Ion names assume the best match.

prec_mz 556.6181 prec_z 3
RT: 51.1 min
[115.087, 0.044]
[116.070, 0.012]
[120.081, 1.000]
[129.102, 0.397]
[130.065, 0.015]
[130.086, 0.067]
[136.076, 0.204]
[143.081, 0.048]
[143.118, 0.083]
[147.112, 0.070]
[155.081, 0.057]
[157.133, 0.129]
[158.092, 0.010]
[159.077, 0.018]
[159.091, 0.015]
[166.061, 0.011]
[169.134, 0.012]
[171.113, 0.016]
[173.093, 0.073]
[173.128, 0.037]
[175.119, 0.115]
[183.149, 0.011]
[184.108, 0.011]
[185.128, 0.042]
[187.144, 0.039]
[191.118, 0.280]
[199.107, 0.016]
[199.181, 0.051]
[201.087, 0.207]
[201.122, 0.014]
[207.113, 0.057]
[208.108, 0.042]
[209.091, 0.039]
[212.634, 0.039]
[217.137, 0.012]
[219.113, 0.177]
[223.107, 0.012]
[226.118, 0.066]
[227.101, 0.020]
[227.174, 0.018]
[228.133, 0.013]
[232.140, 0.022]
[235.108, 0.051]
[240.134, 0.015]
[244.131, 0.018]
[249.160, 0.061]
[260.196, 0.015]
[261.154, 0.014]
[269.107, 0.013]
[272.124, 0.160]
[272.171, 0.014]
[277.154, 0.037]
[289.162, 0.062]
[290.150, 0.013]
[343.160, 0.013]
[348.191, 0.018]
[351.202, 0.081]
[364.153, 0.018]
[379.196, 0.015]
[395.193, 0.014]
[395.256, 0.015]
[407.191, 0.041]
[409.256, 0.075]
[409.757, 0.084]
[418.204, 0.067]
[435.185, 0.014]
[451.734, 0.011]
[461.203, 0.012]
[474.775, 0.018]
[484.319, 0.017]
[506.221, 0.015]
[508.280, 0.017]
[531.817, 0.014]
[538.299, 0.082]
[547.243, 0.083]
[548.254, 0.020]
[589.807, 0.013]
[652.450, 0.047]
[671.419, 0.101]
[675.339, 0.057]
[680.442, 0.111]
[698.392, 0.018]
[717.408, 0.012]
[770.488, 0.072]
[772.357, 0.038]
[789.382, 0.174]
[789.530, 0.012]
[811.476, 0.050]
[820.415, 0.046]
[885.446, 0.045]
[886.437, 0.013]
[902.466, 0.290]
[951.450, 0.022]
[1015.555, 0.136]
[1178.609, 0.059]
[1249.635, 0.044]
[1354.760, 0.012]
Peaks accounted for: 175.119 y1; 232.140 y2; 289.162 y3; 418.204 y4; 547.243 y5; 675.339 y6; 789.382 y7; 395.193 y7^2+; 902.466 y8; 451.734 y8^2+; 1015.555 y9; 508.280 y9^2+; 1178.609 y10; 589.807 y10^2+; 1249.635 y11; 219.113 b2; 290.150 b3; 158.092 y1-NH3; 772.357 y7-NH3; 885.446 y8-NH3; 191.118 a2; 115.087 int AA-CO; 143.081 int AA; 173.093 int AE-CO; 199.181 int IL-CO; 201.087 int AE; 207.113 int AY-CO; 227.174 int IL; 228.133 int LN; 235.108 int AY; 249.160 int YI-CO; 272.124 int AAE; 277.154 int YI; 343.160 int AAEA; 348.191 int AYI; 435.185 int AEAY; 120.081 Imm-F; 136.076 Imm-Y
First choice: FAAEAYILNKEEGGR, 0.99
Modifications: none; Formula: C74H114N20O24; Share of listed intensity explained: 61%; Protein: Elongation factor Tu (tuf, A0A1I7ND00); Precursor neutral mass: 1666.832 Da; Order not fixed by the main ion series: F1-A2

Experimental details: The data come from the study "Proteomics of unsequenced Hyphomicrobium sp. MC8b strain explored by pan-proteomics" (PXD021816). Species of origin: Hyphomicrobium sp. MC8b. The sample: strain: MC8b; material: cells; medium: mineral minimal medium; time: exponential phase; genome: PRJEB40967. The digestion used trypsin. Instrument | Q Exactive HF.